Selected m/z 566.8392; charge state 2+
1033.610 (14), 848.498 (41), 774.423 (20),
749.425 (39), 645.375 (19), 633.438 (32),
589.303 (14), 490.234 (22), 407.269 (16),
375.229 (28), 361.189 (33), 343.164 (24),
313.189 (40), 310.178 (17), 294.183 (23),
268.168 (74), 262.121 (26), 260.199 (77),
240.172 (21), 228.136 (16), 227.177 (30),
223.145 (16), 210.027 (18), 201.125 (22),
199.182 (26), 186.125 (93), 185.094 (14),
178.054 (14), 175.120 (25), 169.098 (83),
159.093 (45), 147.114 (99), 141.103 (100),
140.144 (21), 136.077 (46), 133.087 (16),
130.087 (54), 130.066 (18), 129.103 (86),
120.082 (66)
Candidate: VK(+57.02)VFNIDLK
Conf.: good, 90%
Modifications: carbamidomethylation on K2
Cleavages seen: 7 of 8
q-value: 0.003
Protein match: Gamma-interferon-inducible protein 16 (IFI16, Q16666)
Protein's organism: Homo sapiens
Observed mass: 1131.664 Da
Order not shown by the fragments: F4-N5
Fragment ions: 147.114: y1, 129.103: y1-18, 260.199: y2, 268.168: b2-17, 120.082: Imm-F, 130.087: y1-17, 848.498: y7, 749.425: y6, 361.189: internal VFN, 375.229: y3, 343.164: internal NID, 490.234: internal FNID, 645.375: b5, 1033.610: y8

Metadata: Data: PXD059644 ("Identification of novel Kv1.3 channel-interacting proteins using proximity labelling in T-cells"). Organism of origin: Homo sapiens. The sample: strain: Jurkat clone E6-1; material: cells; medium: RPMI-1640 with 10% FBS. Digested with trypsin. Instrument | Q Exactive. Fragments with a clear isotope pattern were recalculated as singly charged ions.